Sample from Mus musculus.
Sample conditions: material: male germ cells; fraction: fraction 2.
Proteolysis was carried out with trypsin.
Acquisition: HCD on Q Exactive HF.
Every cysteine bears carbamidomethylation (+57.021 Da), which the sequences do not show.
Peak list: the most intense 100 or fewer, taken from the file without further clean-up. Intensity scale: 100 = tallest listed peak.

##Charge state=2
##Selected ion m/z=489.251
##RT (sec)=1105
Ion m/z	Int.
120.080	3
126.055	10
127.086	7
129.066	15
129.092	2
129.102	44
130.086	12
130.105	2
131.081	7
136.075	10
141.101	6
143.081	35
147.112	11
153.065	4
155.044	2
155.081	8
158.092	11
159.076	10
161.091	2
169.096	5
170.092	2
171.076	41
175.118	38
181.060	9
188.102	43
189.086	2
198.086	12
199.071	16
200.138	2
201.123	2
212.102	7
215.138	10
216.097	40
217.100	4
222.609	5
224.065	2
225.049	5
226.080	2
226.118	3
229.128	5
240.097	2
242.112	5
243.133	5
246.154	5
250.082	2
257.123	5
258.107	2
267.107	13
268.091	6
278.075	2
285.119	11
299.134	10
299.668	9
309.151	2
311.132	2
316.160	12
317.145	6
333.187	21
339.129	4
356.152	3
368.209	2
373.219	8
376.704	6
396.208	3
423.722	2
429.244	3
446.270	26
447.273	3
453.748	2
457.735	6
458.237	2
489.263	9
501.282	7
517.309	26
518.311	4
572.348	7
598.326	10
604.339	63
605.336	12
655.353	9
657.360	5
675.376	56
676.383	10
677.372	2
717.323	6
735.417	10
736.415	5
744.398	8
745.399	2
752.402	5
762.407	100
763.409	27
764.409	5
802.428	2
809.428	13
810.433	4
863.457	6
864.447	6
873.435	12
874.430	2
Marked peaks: 175.118 is y_1 +R; 246.154 is y_2 +A; 333.187 is y_3 +S; 446.270 is y_4 +L; 517.309 is y_5 +A; 604.339 is y_6 +S; 675.376 is y_7 +A; 762.407 is y_8 +S; 863.457 is y_9 +T; 216.097 is b_2 +NT; 158.092 is y_1-NH3; 229.128 is y_2-NH3; 316.160 is y_3-NH3; 429.244 is y_4-NH3; 657.360 is y_7-H2O; 744.398 is y_8-H2O; 423.722 is y_9-NH3^2+; 198.086 is b_2-H2O; 199.071 is b_2-NH3; 285.119 is b_3-H2O; 356.152 is b_4-H2O; 188.102 is a_2; 131.081 is internal SA-CO; 159.076 is internal SA; 161.091 is internal TS-CO; 171.076 is internal TS-H2O; 189.086 is internal TS; 201.123 is internal LS; 317.145 is internal SASA; 217.100 is b_2 M+1; 447.273 is y_4 M+1; 518.311 is y_5 M+1; 676.383 is y_7 M+1; 745.399 is y_8-H2O M+1; 763.409 is y_8 M+1; 764.409 is y_8 M+2
Candidate peptides: {"NTSASALSAR": 0.99}
Monoisotopic mass: 976.4938 Da
Explained intensity: 59%
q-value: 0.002
Order not shown by the fragments: none